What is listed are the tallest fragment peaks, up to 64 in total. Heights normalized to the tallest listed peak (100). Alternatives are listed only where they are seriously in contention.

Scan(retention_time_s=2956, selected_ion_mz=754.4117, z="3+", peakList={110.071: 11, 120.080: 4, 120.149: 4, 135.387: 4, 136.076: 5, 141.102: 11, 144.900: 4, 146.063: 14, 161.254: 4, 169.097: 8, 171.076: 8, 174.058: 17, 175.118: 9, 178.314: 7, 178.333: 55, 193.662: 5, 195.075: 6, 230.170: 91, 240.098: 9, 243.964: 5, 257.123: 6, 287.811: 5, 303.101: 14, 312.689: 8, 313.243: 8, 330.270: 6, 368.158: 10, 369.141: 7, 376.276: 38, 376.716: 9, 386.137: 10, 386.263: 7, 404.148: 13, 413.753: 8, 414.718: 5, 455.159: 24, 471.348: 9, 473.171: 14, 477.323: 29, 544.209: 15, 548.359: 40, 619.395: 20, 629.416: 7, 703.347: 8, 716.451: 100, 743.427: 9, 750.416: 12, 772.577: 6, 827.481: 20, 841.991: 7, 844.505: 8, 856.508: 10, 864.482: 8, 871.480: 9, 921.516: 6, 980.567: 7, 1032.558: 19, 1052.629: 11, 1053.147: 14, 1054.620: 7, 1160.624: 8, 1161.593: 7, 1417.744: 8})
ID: (ac)-METSALK(tmt)QQEQPAATK(tmt)
Confidence: 0.99
Monoisotopic mass: 2260.2139 Da
Matched intensity: 61%
Bond coverage: 11 of 15
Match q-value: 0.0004
Protein match: Replication factor C subunit 5 (RFC5, P40937)
Residues: 1-16
Stretches of unproven order: S4-K7, Q9-E10
Fragment annotation: [(141.102, "int. PA-CO"), (146.063, "a1"), (169.097, "int. PA"), (174.058, "b1"), (230.170, "cleaved tag"), (257.123, "int. QQ"), (303.101, "b2"), (376.276, "y1"), (386.137, "b3-H2O"), (404.148, "b3"), (413.753, "y6-H2O^2+"), (471.348, "int. LK(tmt)"), (473.171, "b4-H2O"), (477.323, "y2"), (544.209, "b5-H2O"), (548.359, "y3"), (619.395, "y4"), (629.416, "int. SALK(tmt)"), (716.451, "y5"), (743.427, "int. K(tmt)QQE"), (827.481, "y6-NH3"), (841.991, "y11-NH3^2+"), (844.505, "y6"), (1032.558, "b7"), (1160.624, "b8")]

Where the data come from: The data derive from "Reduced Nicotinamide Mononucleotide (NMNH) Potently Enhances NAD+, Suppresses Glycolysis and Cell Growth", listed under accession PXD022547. Sample: Homo sapiens. The sample: material: cultured cells. The peptides come from proteins digested with trypsin. The instrument was Orbitrap Fusion Lumos, and the fragmentation method was HCD.